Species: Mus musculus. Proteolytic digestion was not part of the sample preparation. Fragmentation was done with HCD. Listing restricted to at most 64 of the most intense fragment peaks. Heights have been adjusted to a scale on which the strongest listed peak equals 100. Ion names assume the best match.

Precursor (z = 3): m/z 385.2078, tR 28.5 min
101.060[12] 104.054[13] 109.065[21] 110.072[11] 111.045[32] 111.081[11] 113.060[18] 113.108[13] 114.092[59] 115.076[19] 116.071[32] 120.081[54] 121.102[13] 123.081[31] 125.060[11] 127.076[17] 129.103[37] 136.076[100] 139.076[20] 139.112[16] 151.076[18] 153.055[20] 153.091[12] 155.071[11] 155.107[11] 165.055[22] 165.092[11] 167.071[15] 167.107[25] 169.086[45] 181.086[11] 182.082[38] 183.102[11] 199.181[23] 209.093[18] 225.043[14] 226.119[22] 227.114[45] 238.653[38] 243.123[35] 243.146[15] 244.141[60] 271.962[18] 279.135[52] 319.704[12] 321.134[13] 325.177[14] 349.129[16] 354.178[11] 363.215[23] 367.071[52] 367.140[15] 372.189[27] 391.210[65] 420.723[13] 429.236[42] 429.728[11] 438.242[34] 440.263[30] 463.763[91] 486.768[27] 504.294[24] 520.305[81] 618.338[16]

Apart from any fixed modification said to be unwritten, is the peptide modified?
No, none to report.

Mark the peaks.
136.076 → imm Y
391.210 → b_3
244.141 → b_2
120.081 → imm F
279.135 → y_2
227.114 → b_2-NH3
429.236 → b_7-H2O++
182.082 → y_1
438.242 → b_7++
372.189 → int. NKE
486.768 → b_8++
504.294 → b_4
363.215 → a_3
618.338 → b_5
354.178 → int. NKE-H2O
429.728 → b_7-NH3++

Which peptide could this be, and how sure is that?
* SRFLNKEPY: very high, 99%